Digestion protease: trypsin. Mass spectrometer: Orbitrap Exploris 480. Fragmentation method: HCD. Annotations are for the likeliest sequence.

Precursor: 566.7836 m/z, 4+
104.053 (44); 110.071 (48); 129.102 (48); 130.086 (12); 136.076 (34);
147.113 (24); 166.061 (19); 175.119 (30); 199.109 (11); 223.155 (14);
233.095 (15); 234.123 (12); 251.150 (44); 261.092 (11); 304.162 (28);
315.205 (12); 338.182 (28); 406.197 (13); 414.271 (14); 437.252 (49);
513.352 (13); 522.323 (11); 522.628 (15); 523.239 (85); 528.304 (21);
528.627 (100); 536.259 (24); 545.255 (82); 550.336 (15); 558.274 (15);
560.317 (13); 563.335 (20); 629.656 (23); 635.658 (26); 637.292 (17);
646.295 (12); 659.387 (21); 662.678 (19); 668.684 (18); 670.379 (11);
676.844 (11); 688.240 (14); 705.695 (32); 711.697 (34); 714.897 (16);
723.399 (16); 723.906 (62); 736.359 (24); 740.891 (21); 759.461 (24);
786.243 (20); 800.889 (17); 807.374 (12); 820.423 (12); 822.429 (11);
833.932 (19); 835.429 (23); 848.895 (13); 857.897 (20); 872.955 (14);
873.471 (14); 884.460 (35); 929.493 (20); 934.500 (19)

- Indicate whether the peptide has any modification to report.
  Negative.

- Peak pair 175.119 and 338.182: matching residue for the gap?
  Spacing 163.063 -> tyrosine (Y), residue mass 163.063.

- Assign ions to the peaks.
  175.119 is y1 +R; 338.182 is y2 +Y; 437.252 is y3 +V; 550.336 is y4 +L; 676.844 is y11++; 740.891 is y12++ +K; 833.932 is y13++ +W; 884.460 is y14++ +T; 635.658 is y15+++ +H; 668.684 is y16+++ +V; 711.697 is y17+++ +E; 261.092 is b2 +ME; 807.374 is b13++; 857.897 is b14++ +T; 820.423 is y7-NH3; 848.895 is b14-H2O++; 233.095 is a2; 104.053 is immonium M; 110.071 is immonium H; 136.076 is immonium Y

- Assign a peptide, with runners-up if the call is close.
  1. MEVHTWKERTEEGTLVYR (prob. 0.99)

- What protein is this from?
  Uncharacterized protein (Amuc_0570, B2UPD0), residues 1 to 18.

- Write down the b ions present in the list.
  b2, b13 and b14.